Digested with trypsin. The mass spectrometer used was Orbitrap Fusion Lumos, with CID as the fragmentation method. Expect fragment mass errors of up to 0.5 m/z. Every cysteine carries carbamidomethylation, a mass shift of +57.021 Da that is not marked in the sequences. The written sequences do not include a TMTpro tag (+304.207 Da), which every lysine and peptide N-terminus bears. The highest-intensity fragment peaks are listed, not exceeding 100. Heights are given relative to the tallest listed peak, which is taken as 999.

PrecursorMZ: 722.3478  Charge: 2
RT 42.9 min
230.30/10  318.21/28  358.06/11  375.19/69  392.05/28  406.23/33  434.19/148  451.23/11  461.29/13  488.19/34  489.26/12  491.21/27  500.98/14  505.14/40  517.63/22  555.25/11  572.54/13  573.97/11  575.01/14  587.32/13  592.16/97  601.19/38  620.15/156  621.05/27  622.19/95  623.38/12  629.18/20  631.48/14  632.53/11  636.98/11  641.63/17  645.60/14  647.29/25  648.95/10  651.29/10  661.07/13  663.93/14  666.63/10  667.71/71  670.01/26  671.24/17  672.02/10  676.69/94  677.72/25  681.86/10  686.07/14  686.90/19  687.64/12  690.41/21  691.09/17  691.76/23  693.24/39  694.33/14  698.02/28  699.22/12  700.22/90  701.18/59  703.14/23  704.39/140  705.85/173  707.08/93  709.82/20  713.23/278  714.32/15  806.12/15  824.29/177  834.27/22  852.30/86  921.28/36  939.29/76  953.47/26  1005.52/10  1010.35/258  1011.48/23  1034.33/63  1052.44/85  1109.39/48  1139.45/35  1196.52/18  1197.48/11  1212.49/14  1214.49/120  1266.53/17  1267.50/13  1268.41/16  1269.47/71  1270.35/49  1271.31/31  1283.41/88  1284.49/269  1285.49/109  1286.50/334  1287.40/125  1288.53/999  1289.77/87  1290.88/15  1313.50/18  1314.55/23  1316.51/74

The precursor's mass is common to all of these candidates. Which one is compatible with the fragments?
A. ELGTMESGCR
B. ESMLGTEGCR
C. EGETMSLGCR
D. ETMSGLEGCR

Candidate C: EGETMSLGCR.

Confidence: almost certain
Peak assignments: {"y3 +GCR": 392.05, "y4 +L": 505.14, "y5 +S": 592.16, "y7 +TM": 824.29, "y9 +GE": 1010.35, "b1 +E": 434.19, "b2 +G": 491.21, "b3 +E": 620.15, "b5 +TM": 852.30, "b6 +S": 939.29, "b7 +L": 1052.44, "b8 +G": 1109.39, "b9 +C": 1269.47, "y4-NH3": 488.19, "b4-H2O": 703.14, "b5-H2O": 834.27, "b6-H2O": 921.28, "b7-H2O": 1034.33, "a1": 406.23, "a4": 693.24, "precursor-H2O++": 713.23, "y4-NH3 M+1": 489.26, "b3 M+1": 621.05, "y9 M+1": 1011.48, "b9 M+1": 1270.35}